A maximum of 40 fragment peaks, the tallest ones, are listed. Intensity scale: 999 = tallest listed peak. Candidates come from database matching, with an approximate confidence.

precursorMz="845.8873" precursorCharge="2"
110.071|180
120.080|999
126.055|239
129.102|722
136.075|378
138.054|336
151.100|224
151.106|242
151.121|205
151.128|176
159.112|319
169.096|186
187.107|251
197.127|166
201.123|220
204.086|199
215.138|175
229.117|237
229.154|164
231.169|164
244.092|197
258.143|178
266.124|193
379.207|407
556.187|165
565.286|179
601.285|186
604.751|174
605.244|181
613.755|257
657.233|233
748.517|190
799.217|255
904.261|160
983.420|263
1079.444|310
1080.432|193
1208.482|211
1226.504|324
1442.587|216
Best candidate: QHIWESDSNEFSVI (0.90)
Formula: C75H107N19O26
Theoretical neutral mass: 1689.7635 Da
Bonds covered: 6 of 13
From protein: Endoplasmin (HSP90B1, P14625)
Location: 220-233
Species: Homo sapiens
Residues the ladder does not order: Q1-H2, E5-S8, N9-E10, F11-S12, V13-I14
Matched peaks:
imm. F	120.080
b3	379.207
b10	1226.504
internal SV-CO	159.112
b9-H2O	1079.444
b8	983.420
b10 2+	613.755
internal SV	187.107
b12-H2O	1442.587
b10-H2O	1208.482
internal NE	244.092
b9-NH3	1080.432
b2	266.124
internal SV-H2O	169.096
b10-NH3 2+	605.244
imm. H	110.071
b4	565.286
b10-H2O 2+	604.751
y2	231.169

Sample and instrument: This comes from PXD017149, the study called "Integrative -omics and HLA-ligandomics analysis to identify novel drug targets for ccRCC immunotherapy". The sample was prepared from Homo sapiens. HLA class I (W6/32) and class II (Tü39, L243) peptide complexes immunoaffinity purified from tissue; peptides analysed by reversed-phase nanoLC-MS/MS on LTQ Orbitrap, five technical replicates per sample; Proteome Discoverer search, unspecific cleavage, 5% FDR. Sample details: material: tumor tissue; clinical group: clear cell renal cell carcinoma; extract: HLA class II peptides (Tü39 and L243 immunoprecipitation). The peptides were measured without protease digestion. MS2 spectra: HCD, acquired on LTQ Orbitrap.